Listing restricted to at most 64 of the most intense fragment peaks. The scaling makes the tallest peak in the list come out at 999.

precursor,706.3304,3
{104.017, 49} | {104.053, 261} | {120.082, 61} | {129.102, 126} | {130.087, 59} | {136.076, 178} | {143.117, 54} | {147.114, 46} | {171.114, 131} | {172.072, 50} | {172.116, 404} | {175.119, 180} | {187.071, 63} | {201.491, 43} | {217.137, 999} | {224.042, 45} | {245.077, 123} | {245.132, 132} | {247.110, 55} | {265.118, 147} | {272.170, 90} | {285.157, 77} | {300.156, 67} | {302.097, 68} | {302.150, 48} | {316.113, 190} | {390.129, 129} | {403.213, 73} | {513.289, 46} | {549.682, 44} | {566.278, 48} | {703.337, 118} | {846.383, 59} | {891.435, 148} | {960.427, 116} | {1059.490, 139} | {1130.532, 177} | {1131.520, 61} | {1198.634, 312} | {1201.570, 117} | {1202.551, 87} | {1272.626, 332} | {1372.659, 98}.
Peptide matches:
#1 MLGEDEAVAAAVNE(me)HYMPR: good
Formula: C90H141N25O30S2; Bond coverage: 13 of 18; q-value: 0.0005; Protein match: Glycine--tRNA ligase beta subunit (glyS, P54381); Residues: 419-437; Protein's organism: Bacillus subtilis; Observed mass: 2115.969 Da
Matched peaks:
{104.017, 49} [none] | {104.053, 261} [M immonium] | {120.082, 61} [none] | {129.102, 126} [none] | {130.087, 59} [none] | {136.076, 178} [Y immonium] | {143.117, 54} [none] | {147.114, 46} [none] | {171.114, 131} [none] | {172.072, 50} [none] | {172.116, 404} [none] | {175.119, 180} [y1] | {187.071, 63} [internal GE] | {201.491, 43} [none] | {217.137, 999} [a2] | {224.042, 45} [none] | {245.077, 123} [internal ED] | {245.132, 132} [b2] | {247.110, 55} [none] | {265.118, 147} [none] | {272.170, 90} [y2] | {285.157, 77} [none] | {300.156, 67} [internal LGE] | {302.097, 68} [internal GED] | {302.150, 48} [b3] | {316.113, 190} [internal DEA] | {390.129, 129} [none] | {403.213, 73} [y3] | {513.289, 46} [none] | {549.682, 44} [none] | {566.278, 48} [y4] | {703.337, 118} [y5] | {846.383, 59} [y6] | {891.435, 148} [none] | {960.427, 116} [y7] | {1059.490, 139} [y8] | {1130.532, 177} [y9] | {1131.520, 61} [none] | {1198.634, 312} [none] | {1201.570, 117} [y10] | {1202.551, 87} [none] | {1272.626, 332} [y11] | {1372.659, 98} [none].

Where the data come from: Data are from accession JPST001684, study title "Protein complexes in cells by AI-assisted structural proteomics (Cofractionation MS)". The sample was sourced from Bacillus subtilis subsp. subtilis str. 168. Digestion was done with trypsin. The spectra were recorded on Q Exactive.